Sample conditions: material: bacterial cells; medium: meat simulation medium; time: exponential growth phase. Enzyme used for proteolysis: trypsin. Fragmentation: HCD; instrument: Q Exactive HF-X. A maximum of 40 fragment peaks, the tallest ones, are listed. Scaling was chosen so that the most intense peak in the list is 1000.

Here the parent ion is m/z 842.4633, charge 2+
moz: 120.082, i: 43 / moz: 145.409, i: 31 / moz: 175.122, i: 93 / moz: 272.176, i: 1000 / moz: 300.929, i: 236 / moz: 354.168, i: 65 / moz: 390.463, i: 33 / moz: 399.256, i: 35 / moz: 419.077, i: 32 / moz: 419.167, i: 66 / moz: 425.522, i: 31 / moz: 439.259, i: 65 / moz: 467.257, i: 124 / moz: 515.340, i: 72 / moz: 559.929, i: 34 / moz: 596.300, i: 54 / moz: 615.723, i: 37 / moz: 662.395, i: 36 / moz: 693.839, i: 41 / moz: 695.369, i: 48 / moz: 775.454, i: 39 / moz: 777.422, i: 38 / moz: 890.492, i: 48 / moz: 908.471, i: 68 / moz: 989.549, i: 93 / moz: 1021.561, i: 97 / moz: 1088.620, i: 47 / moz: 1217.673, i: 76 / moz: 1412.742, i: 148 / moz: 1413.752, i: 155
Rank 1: [Gln->pyro-Glu]-QELIEVVDFLKDPR
Assignment confidence: 0.99
PTMs: cyclisation to pyroglutamate on the N-terminus; Elemental formula: C77H122N18O24; Calculated monoisotopic mass: 1682.8879 Da; Mass error: +14.3 ppm; Explained intensity: 72%; Cleavages seen: 8 of 13; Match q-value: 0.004; Protein match: ATP-dependent zinc metalloprotease FtsH (ftsH, A0A1D2KGM4); Location: 182-195; Species: Brochothrix thermosphacta; Precursor neutral mass: 1682.912 Da; Order not fixed by the main ion series: Q1-L3, F9-D12
What each peak is:
| m/z | ion |
|---|---|
| 120.082 | imm F |
| 175.122 | y1 |
| 272.176 | y2 |
| 354.168 | b3 |
| 439.259 | a4 |
| 467.257 | b4 |
| 596.300 | b5 |
| 695.369 | b6 |
| 775.454 | y6 |
| 777.422 | b7-NH3 |
| 890.492 | y7 |
| 989.549 | y8 |
| 1088.620 | y9 |
| 1217.673 | y10 |
| 1412.742 | b12 |
| 1413.752 | b12 M+1 |